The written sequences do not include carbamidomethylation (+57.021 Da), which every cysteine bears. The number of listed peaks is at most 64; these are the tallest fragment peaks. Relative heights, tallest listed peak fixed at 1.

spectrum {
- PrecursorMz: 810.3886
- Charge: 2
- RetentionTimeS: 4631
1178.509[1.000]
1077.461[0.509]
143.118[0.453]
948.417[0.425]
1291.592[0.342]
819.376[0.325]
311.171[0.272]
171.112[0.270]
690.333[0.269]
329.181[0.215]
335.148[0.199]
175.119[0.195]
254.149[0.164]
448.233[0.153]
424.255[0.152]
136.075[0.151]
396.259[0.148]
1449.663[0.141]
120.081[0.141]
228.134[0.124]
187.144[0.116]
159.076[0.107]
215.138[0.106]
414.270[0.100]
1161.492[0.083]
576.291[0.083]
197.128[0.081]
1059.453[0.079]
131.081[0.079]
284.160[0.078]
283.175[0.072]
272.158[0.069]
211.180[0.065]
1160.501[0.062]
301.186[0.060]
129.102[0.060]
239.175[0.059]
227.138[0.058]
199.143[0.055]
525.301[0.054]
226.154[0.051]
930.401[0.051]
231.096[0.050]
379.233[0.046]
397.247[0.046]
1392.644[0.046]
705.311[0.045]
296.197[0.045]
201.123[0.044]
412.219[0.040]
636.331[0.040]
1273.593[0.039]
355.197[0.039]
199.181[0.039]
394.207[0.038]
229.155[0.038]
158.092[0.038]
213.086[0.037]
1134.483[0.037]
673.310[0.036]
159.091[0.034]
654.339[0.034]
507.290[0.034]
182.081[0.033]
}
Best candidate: GLGTLTEEENQLCR
Est. probability: 99%
Also possible: n/a
Modifications: only the fixed ones | Formula: C65H110N20O26S | Monoisotopic mass: 1618.7621 Da | Backbone bonds with an ion: 12 of 13 | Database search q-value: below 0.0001 | Measured neutral mass: 1618.763 Da
Interpreted peaks:
internal-GT-28 131.08
a2 143.12
y1-17 158.09
internal-GT 159.08
b2 171.11
y1 175.12
internal-TL-28 187.14
internal-TL-18 197.13
internal-TE-18 213.09
internal-TL 215.14
b3 228.13
internal-TE 231.10
internal-LGT-18 254.15
internal-LGT 272.16
a4 301.19
b4-18 311.17
b4 329.18
y2 335.15
b5-18 424.26
y3 448.23
b6-18 525.30
y4 576.29
b7-18 654.34
y5-17 673.31
y5 690.33
y6 819.38
y7-18 930.40
y7 948.42
y8-18 1059.45
y8 1077.46
y9-18 1160.50
y9-17 1161.49
y9 1178.51
y10-18 1273.59
y10 1291.59
y11 1392.64
y12 1449.66

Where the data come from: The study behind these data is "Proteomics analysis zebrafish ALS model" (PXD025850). Species sampled: Danio rerio. Sample details: material: whole larvae; time: 6 days post fertilization. The peptides come from proteins digested with trypsin. Tandem mass spectra were obtained on Q Exactive.